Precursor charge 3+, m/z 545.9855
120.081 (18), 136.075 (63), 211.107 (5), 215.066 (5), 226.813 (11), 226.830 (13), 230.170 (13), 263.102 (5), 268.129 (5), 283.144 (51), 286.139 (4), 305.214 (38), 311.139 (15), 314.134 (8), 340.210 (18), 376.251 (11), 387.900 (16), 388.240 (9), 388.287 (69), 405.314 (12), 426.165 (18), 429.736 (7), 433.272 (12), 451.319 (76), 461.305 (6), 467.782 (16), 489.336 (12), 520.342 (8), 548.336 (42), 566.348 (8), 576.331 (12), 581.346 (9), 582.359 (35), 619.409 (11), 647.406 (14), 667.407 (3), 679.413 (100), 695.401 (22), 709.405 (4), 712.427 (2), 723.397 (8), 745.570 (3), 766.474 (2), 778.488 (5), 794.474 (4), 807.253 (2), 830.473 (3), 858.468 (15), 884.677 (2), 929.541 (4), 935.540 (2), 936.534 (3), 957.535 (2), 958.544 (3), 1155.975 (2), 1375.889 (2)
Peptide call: YFDK(tmtpro)VPMK(tmtpro)
Estimated confidence: very strong
Modifications: a TMTpro tag on K4 and a TMTpro tag on K8
Formula: C65[13C]14H124N12[15N]4O18S
Theoretical neutral mass: 1634.9351 Da
Error: -0.3 ppm
Intensity explained: 64%
Backbone bonds with an ion: 6 of 7
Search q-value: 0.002
Order not shown by the fragments: Y1-F2
Assigned peaks: 120.081 Imm-F | 136.075 Imm-Y | 263.102 internal-FD | 283.144 a2 | 305.214 tag ion | 311.139 b2 | 340.210 y3^2+ | 426.165 b3 | 429.736 b4^2+ | 451.319 y1 | 520.342 internal-DK(tmtpro)-CO | 548.336 internal-DK(tmtpro) | 582.359 y2 | 647.406 internal-DK(tmtpro)V | 679.413 y3 | 695.401 internal-FDK(tmtpro) | 794.474 internal-FDK(tmtpro)V | 830.473 a4 | 858.468 b4 | 929.541 a5 | 957.535 b5

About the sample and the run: For digestion, trypsin was used. Run on Orbitrap Fusion Lumos.